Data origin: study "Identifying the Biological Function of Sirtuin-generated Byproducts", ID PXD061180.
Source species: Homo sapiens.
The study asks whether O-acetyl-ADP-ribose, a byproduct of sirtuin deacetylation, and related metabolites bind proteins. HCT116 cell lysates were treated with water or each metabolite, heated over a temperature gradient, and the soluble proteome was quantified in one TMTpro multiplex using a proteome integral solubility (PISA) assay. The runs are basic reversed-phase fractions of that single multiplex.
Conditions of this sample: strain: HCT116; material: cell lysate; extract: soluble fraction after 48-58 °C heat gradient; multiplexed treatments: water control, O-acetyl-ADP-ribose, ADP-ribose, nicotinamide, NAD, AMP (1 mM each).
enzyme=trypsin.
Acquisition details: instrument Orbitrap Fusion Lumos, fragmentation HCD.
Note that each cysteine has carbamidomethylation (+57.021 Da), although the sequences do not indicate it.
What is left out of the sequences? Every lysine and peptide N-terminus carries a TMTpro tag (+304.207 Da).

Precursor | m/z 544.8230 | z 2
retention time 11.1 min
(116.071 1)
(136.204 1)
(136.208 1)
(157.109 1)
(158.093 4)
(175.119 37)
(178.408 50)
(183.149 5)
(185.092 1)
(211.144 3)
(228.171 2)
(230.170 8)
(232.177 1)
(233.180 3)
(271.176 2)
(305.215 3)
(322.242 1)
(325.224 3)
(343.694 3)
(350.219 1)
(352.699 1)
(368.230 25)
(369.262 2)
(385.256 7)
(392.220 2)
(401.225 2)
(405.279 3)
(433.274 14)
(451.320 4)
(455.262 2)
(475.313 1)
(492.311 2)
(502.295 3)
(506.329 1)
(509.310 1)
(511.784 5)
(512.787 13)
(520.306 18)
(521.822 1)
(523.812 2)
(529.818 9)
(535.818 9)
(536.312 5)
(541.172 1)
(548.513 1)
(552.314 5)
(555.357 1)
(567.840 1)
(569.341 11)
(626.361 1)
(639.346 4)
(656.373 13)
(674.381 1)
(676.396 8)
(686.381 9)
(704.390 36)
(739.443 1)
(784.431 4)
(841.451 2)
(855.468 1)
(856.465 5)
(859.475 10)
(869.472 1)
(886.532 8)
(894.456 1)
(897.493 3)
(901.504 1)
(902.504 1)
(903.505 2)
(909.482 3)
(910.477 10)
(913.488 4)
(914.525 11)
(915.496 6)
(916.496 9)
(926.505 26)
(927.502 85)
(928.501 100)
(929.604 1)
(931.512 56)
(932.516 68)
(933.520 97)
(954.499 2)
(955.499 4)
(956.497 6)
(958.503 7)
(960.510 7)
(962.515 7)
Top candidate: QSPSPLR (0.40); else QSPSPIR (0.40)
I/L variants: identical fragment masses.
Measured neutral mass: 1087.631 Da
Fragment annotation for the leading candidate:
  175.119 y1
  704.390 b4
  368.230 y3-NH3
  520.306 b2
  433.274 b1
  656.373 y6
  569.341 y5
  914.525 b6
  535.818 prec-H2O 2+
  686.381 b4-H2O
  886.532 a6
  676.396 a4
  385.256 y3
  536.312 prec-NH3 2+
  552.314 y5-NH3
  158.093 y1-NH3
  639.346 y6-NH3
  897.493 b6-NH3
  305.215 cleaved tag
  405.279 a1
  502.295 b2-H2O
  271.176 y2-NH3
  492.311 a2
  455.262 y4-NH3
  157.109 y1-H2O